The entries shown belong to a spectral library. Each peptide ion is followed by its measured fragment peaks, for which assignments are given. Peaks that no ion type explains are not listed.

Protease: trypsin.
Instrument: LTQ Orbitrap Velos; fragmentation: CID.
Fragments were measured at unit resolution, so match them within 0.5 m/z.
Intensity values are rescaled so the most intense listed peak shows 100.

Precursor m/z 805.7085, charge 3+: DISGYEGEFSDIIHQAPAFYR
536.18 3 b5
608.52 2 y10^2
653.40 5 y5
665.39 6 b6
709.65 9 y12^2
729.97 53 y19^3
783.11 15 y13^2
847.66 7 y14^2
876.24 48 y15^2
881.88 3 b16^2
940.75 52 y16^2
998.40 2 b9
1022.34 17 y17^2
1050.80 44 y18^2
1094.32 100 y19^2
Estimated confidence: high, 90%

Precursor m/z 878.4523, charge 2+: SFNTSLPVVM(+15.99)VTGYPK
450.12 2 b4
464.28 2 y4
519.16 4 b5-18
537.30 2 b5
632.28 26 b6-18
650.31 10 b6
651.36 2 b6 13C
664.41 2 y6
752.45 3 y14-18^2
811.46 7 y7
812.56 2 y7 13C
910.51 5 y8
911.44 2 y8 13C
945.51 2 b9
1106.63 100 y10
1107.64 47 y10 13C
1219.72 14 y11
1220.72 7 y11 13C
1306.81 6 y12
1307.86 4 y12 13C
1495.76 2 b14-17
Estimated confidence: very high, 99%

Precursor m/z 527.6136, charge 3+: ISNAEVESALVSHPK
201.07 4 b2
468.26 5 y4
469.07 2 y4 13C
484.29 2 y9^2
567.30 6 y5
568.38 2 y5 13C
598.51 8 y11^2
634.00 12 y12^2
660.48 2 b13-18^2
680.42 3 y6
681.56 1 y6 13C
691.04 94 y13^2
725.61 12 y14-18^2
734.56 100 y14^2
838.49 1 y8
901.39 2 b9
Estimated confidence: very high, 99%

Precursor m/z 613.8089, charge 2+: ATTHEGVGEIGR
345.20 9 y3
383.24 3 a4
393.16 3 b4-18
411.23 6 b4
474.30 4 y4
477.40 47 y9^2
512.28 4 a5
518.74 8 y10-18^2
522.32 5 b5-18
527.92 45 y10^2
531.30 32 y5
532.33 5 y5 13C
540.26 21 b5
541.34 5 b5 13C
578.42 10 y11^2
604.94 100 parent-18^2
630.38 5 y6
678.25 5 b7-18
687.38 53 y7
688.38 14 y7 13C
696.35 14 b7
697.40 5 b7 13C
753.45 3 b8
798.49 3 y8-18
816.46 36 y8
817.48 13 y8 13C
882.51 10 b9
883.47 3 b9 13C
953.51 9 y9
954.62 3 y9 13C
995.61 5 b10
996.60 3 b10 13C
1054.61 3 y10
Estimated confidence: very high, 99%